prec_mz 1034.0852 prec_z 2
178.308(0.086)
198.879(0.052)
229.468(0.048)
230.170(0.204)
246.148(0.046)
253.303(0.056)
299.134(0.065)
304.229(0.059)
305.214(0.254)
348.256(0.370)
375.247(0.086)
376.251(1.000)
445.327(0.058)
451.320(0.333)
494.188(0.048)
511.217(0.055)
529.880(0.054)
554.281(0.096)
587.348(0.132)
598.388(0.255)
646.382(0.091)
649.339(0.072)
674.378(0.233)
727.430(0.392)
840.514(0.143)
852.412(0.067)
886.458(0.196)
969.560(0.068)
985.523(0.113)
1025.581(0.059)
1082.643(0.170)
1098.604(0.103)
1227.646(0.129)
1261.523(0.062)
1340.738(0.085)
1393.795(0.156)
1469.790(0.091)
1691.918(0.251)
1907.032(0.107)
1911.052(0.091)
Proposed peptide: (tmtpro)-APNSPDVLEIEFK(tmtpro) (99%)
Calculated mass: 2066.1545 Da
Share of listed intensity explained: 79%
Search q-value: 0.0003
Protein match: Argininosuccinate synthase (Ass1, P16460)
Stretches of unproven order: P2-N3, P5-D6
Peak labels:
178.308(0.086) [?]
198.879(0.052) [?]
229.468(0.048) [?]
230.170(0.204) [?]
246.148(0.046) [?]
253.303(0.056) [?]
299.134(0.065) [PNS internal]
304.229(0.059) [?]
305.214(0.254) [intact tag]
348.256(0.370) [a1]
375.247(0.086) [?]
376.251(1.000) [b1]
445.327(0.058) [?]
451.320(0.333) [y1]
494.188(0.048) [?]
511.217(0.055) [PNSPD internal]
529.880(0.054) [?]
554.281(0.096) [PDVLE internal]
587.348(0.132) [b3]
598.388(0.255) [y2]
646.382(0.091) [a4]
649.339(0.072) [?]
674.378(0.233) [b4]
727.430(0.392) [y3]
840.514(0.143) [y4]
852.412(0.067) [?]
886.458(0.196) [b6]
969.560(0.068) [y5]
985.523(0.113) [b7]
1025.581(0.059) [?]
1082.643(0.170) [y6]
1098.604(0.103) [b8]
1227.646(0.129) [b9]
1261.523(0.062) [?]
1340.738(0.085) [b10]
1393.795(0.156) [y9]
1469.790(0.091) [b11]
1691.918(0.251) [y12]
1907.032(0.107) [?]
1911.052(0.091) [?]

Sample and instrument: This one is from Mus musculus. Experimental condition: strain: C57BL/6J; genotype: wild type; mixed in run: ages 6, 15, 24 and 30 months. Proteolytic enzyme: trypsin. Instrument: Orbitrap Fusion Lumos.